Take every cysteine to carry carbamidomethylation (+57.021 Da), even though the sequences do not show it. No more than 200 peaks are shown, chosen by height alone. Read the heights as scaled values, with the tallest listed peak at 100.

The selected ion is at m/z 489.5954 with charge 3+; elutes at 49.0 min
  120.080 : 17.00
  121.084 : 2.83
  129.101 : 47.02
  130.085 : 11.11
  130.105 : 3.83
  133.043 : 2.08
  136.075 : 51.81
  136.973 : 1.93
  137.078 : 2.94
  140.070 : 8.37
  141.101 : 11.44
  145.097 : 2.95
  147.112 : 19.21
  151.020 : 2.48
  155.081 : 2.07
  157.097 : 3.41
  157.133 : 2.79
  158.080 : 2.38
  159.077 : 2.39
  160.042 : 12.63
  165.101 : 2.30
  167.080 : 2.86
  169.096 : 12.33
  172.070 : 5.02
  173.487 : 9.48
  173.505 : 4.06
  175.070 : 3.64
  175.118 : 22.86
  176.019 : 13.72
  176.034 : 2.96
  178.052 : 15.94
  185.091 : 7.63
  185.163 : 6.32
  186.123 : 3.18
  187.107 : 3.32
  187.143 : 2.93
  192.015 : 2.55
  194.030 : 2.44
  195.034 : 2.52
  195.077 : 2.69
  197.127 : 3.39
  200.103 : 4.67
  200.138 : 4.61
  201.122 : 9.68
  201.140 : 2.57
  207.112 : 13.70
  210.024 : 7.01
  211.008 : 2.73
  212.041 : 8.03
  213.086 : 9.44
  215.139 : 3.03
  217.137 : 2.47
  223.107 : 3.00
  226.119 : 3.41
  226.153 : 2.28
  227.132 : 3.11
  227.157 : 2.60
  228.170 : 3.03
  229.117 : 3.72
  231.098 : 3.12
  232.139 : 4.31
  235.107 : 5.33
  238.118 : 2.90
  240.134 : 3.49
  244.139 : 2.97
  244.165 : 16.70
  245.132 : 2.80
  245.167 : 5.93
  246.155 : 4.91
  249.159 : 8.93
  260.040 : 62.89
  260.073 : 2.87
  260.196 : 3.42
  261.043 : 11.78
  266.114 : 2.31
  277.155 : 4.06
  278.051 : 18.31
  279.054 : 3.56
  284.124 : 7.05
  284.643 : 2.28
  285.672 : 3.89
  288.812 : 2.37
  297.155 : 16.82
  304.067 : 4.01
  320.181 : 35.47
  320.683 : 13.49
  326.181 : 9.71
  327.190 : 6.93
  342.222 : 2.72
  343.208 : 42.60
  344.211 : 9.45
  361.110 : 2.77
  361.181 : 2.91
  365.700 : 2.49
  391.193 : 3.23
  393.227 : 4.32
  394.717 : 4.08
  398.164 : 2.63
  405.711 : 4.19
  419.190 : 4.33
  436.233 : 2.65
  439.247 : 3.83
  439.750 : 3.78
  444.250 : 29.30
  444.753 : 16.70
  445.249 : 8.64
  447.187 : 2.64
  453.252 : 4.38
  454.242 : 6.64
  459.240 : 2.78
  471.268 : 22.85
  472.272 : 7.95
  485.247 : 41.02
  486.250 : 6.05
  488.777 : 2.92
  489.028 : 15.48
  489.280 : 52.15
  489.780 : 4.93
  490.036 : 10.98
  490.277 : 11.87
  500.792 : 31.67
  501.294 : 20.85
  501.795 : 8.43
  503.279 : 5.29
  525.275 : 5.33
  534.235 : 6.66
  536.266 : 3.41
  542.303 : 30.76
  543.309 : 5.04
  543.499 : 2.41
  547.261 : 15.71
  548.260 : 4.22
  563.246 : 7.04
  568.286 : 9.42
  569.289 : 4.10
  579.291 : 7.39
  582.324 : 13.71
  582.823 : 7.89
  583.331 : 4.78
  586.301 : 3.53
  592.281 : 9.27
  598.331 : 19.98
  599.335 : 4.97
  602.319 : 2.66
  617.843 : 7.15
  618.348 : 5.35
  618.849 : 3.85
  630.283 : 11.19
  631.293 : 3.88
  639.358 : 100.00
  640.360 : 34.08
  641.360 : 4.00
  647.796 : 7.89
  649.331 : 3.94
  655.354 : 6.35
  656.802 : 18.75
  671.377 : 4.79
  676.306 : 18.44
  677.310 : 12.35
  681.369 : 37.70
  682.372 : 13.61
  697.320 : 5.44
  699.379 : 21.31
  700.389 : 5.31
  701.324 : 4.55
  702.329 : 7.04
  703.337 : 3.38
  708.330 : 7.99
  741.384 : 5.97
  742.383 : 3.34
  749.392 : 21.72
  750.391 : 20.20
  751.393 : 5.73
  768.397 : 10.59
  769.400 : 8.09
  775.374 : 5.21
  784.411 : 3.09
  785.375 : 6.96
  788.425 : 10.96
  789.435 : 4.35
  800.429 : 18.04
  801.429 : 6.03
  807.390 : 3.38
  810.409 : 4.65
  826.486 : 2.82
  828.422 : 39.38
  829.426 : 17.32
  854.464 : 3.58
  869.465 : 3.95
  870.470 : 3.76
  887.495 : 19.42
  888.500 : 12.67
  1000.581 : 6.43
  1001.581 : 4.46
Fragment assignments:
639.358 y6
343.208 y3
485.247 b5
828.422 b8
681.369 b7-H2O
320.181 y6++
640.360 y6 isotope
542.303 y5
175.118 y1
471.268 y4
699.379 b7
598.331 b6
800.429 a8
829.426 b8 isotope
297.155 int PAQ
682.372 b7-H2O isotope
320.683 y6++ isotope
768.397 y7
326.181 y3-NH3
344.211 y3 isotope
769.400 y7 isotope
472.272 y4 isotope
454.242 y4-NH3
486.250 b5 isotope
801.429 a8 isotope
525.275 y5-NH3
543.309 y5 isotope
599.335 b6 isotope
246.155 y2
810.409 b8-H2O
405.711 b8-H2O++
641.360 y6 2nd isotope
Best hit: GRGVDLTEPAQPAR
Certainty: 0.99
Lower-ranked matches: none found
Modified residues: none
Formula: C61H103N21O21
Calculated monoisotopic mass: 1465.7637 Da
Error: +0.4 ppm
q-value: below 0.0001
From protein: Ras-related protein Rab-5A (Rab5a, Q9CQD1)
Protein positions: 196-209
Order not fixed by the main ion series: G1-D5

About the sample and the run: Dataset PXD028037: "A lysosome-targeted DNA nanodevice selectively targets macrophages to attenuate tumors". Sample from Mus musculus. The enzyme used for digestion was trypsin. Acquisition: HCD on Orbitrap Fusion Lumos.